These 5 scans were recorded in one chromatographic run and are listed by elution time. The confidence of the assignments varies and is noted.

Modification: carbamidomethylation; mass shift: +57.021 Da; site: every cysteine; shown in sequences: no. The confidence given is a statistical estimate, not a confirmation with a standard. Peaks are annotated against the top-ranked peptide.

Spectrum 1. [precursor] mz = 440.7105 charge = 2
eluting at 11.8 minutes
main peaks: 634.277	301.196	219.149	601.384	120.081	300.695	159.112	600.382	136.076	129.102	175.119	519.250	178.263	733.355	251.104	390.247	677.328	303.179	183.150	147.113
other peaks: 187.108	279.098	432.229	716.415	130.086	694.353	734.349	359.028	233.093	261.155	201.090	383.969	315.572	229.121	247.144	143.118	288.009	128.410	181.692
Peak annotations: y1 = 175.119, y2 = 303.179, y4 = 519.250, y5 = 634.277, y6 = 733.355, b2 = 247.144, a2 = 219.149, Imm-F = 120.081
Peptide: FVDSEQR
P(correct): 98%
Mods: none
Error: -2.5 ppm
Intensity explained: 37%
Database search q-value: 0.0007
Source protein: Epithelial splicing regulatory protein 2 (Esrp2, Q8K0G8)

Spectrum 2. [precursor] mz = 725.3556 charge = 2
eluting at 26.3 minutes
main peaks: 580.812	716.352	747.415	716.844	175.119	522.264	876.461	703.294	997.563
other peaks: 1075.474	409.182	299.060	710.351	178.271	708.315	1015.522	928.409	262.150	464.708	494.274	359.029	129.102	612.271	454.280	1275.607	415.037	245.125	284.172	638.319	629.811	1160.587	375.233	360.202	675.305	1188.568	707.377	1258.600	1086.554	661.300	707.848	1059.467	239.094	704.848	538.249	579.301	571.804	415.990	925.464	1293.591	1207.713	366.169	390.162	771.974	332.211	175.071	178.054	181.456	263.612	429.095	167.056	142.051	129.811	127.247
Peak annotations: y1 = 175.119, y2 = 262.150, y3 = 375.233, y6 = 747.415, y7 = 876.461, y10^2+ = 580.812, y11^2+ = 638.319, b2 = 175.071, b7 = 703.294, b9 = 928.409, b9^2+ = 464.708, b10 = 1075.474, b10^2+ = 538.249, b11 = 1188.568, b12 = 1275.607, y2-NH3 = 245.125, y8-NH3 = 1015.522, y9-NH3 = 1086.554, y10-H2O^2+ = 571.804, y11-NH3 = 1258.600, y11-NH3^2+ = 629.811, a7 = 675.305, p-H2O^2+ = 716.352, p-NH3^2+ = 716.844
Peptide: SSDGAREPQFISR
P(correct): 99%
Mods: none
Error: -2.9 ppm
Intensity explained: 64%
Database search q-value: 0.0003
Source protein: Vitronectin (Vtn, P29788)

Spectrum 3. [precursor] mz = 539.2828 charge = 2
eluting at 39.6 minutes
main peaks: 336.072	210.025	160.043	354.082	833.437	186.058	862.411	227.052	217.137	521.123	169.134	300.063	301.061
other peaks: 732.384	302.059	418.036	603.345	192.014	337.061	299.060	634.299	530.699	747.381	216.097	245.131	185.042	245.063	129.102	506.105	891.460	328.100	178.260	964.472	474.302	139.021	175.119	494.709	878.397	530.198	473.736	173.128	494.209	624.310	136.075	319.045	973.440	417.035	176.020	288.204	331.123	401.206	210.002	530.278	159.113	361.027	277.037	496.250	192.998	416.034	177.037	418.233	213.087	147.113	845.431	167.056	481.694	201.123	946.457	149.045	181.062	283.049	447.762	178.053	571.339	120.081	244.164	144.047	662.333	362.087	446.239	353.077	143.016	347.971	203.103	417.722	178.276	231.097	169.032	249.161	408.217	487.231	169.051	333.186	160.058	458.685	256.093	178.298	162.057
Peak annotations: y1 = 175.119, y2 = 288.204, y4 = 474.302, y5 = 603.345, y6 = 732.384, y7 = 833.437, y8 = 964.472, b2 = 245.131, y7-H2O^2+ = 408.217, y8-H2O = 946.457, y8-H2O^2+ = 473.736, a2 = 217.137, p-H2O^2+ = 530.278
Peptide: LMTEESVIR
P(correct): 90%
Mods: none
Error: -2.4 ppm
Intensity explained: 13%
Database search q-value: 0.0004
Source protein: Ethylmalonyl-CoA decarboxylase (Echdc1, Q9D9V3)

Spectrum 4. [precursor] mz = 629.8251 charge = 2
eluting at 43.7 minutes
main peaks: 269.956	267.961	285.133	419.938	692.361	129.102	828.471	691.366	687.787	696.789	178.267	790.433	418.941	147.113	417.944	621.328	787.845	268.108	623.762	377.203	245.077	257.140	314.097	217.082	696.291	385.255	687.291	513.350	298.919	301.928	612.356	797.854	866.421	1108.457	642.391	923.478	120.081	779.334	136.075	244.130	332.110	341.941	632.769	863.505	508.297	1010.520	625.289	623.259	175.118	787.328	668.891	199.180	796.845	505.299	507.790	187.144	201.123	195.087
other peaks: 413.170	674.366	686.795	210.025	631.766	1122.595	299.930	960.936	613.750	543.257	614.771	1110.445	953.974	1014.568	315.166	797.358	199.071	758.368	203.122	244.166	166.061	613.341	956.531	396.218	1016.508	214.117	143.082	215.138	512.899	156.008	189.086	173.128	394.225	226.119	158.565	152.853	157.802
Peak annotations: y1 = 175.118, y3 = 385.255, y4 = 513.350, y5 = 642.391, y6 = 828.471, y8 = 1014.568, y8^2+ = 507.790, b2 = 245.077, b3 = 332.110, b3-H2O = 314.097, b4-H2O = 413.170, a2 = 217.082
Peptide: DESVWEKPLR
P(correct): 90%
Mods: none
Error: +0.2 ppm
Intensity explained: 13%
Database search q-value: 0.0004
Source protein: Cytochrome P450 2D9 (Cyp2d9, P11714)
Likely also present: FHTVRDEECSELSMVADKTEK/4 at m/z 628.54, with y1 = 147.113, b2 = 285.133, y3 = 377.203, y4 = 505.299, y6 = 691.366, y7 = 790.433

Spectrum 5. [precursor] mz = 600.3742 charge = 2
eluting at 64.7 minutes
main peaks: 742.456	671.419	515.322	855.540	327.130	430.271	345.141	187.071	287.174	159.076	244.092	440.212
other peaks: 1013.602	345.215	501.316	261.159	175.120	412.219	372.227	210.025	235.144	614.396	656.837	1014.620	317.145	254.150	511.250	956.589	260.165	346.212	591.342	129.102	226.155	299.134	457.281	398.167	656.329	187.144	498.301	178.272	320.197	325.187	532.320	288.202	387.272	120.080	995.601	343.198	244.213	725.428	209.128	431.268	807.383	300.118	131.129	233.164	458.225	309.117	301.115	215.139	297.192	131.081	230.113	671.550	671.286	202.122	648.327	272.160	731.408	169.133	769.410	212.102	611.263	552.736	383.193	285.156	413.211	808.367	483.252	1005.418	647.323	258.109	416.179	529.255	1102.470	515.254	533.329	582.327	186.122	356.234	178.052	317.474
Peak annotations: y1 = 175.120, y3 = 387.272, b5 = 515.322, b6 = 614.396, b7 = 742.456, b5-NH3 = 498.301, b7-NH3 = 725.428
Peptide: KSTVVVQALVR
P(correct): 65%

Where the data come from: This sample is of Mus musculus origin. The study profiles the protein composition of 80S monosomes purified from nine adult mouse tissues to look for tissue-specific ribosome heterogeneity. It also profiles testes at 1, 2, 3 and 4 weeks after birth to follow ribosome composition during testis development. Conditions of this sample: material: liver; time: adult; extract: 80S ribosome (monosome) proteins. The protein sample was treated with trypsin for digestion. Fragmentation was carried out by HCD, with Orbitrap Fusion Lumos as the instrument.